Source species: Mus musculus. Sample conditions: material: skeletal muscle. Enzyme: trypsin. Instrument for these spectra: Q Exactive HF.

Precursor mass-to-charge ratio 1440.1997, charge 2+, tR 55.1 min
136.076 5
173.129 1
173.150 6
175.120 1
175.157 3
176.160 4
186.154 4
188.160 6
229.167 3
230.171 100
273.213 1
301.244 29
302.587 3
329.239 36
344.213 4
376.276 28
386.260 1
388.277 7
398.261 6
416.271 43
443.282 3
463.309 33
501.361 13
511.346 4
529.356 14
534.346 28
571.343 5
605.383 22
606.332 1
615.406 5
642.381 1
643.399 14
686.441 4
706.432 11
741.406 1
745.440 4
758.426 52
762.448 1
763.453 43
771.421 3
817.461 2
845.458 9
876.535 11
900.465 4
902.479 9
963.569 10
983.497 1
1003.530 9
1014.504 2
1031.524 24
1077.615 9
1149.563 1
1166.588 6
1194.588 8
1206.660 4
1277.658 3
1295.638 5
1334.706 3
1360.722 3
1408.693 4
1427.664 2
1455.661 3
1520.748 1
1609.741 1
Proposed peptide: (tmt)-VSINDSGEYTC(cam)M(ox)AENSIGTAASK(tmt)
Confidence: 0.99
Mods: a TMT 6/10/11-plex tag on the N-terminus, carbamidomethylation on C11, oxidation on M12 and a TMT 6/10/11-plex tag on K23
Monoisotopic mass: 2878.3730 Da
Backbone bonds with an ion: 21 of 22
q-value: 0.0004
From protein: Titin (Ttn, A2ASS6)
Taxon: Mus musculus
Measured neutral mass: 2878.385 Da
Ions assigned: [(376.276, "y(1) +K(tmt)"), (463.309, "y(2) +S"), (534.346, "y(3) +A"), (605.383, "y(4) +A"), (706.432, "y(5) +T"), (763.453, "y(6) +G"), (876.535, "y(7) +I"), (963.569, "y(8) +S"), (1077.615, "y(9) +N"), (1206.660, "y(10) +E"), (329.239, "b(1) +(tmt)-V"), (416.271, "b(2) +S"), (529.356, "b(3) +I"), (643.399, "b(4) +N"), (758.426, "b(5) +D"), (845.458, "b(6) +S"), (902.479, "b(7) +G"), (1031.524, "b(8) +E"), (1194.588, "b(9) +Y"), (1295.638, "b(10) +T"), (1455.661, "b(11) +C(cam)"), (745.440, "y(6)-H2O"), (1360.722, "y(12)-CH4SO"), (398.261, "b(2)-H2O"), (511.346, "b(3)-H2O"), (741.406, "b(5)-NH3"), (1014.504, "b(8)-NH3"), (1609.741, "b(13)-CH4SO"), (301.244, "a(1)"), (388.277, "a(2)"), (501.361, "a(3)"), (615.406, "a(4)"), (817.461, "a(6)"), (1003.530, "a(8)"), (1166.588, "a(9)"), (1427.664, "a(11)"), (136.076, "immonium Y"), (230.171, "cleaved tag")]